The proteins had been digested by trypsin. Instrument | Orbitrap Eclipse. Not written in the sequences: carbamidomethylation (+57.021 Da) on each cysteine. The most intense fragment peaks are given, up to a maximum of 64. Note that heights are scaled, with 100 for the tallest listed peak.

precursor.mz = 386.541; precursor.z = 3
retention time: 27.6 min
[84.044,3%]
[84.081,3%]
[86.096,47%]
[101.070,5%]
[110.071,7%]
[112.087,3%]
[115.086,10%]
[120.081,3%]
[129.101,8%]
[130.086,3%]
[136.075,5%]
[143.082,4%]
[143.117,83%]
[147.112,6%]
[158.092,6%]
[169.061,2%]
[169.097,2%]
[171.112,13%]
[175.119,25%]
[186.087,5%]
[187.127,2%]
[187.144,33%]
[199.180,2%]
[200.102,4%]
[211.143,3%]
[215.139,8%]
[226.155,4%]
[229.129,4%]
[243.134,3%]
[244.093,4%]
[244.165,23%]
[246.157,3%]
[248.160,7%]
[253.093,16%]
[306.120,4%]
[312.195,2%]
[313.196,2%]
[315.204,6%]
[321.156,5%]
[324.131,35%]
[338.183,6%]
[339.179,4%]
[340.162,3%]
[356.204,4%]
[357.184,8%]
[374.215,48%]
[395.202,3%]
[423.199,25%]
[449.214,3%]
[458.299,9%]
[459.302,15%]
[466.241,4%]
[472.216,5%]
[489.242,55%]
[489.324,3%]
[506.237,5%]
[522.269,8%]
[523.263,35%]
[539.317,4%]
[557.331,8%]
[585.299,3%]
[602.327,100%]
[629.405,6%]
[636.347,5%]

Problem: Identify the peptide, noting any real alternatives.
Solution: DHAVVIGQYR, probability 99%

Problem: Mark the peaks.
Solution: 84.044 = immonium Q-NH3, 86.096 = immonium L/I, 101.070 = immonium Q, 110.071 = immonium H, 112.087 = immonium R-NH3, 136.075 = immonium Y, 158.092 = y1-NH3, 175.119 = y1, 253.093 = b2, 306.120 = b3-H2O, 321.156 = y2-NH3, 324.131 = b3, 338.183 = y2, 395.202 = a4, 423.199 = b4, 449.214 = y3-NH3, 466.241 = y3, 506.237 = y4-NH3, 522.269 = b5, 523.263 = y4, 636.347 = y5

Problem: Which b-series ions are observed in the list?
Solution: b2, b3, b4 and b5.

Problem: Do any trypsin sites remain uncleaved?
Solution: No missed cleavages.

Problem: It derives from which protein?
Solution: rRNA 2'-O-methyltransferase fibrillarin (TGME49_311430, A0A125YVR6), residues 289 to 298.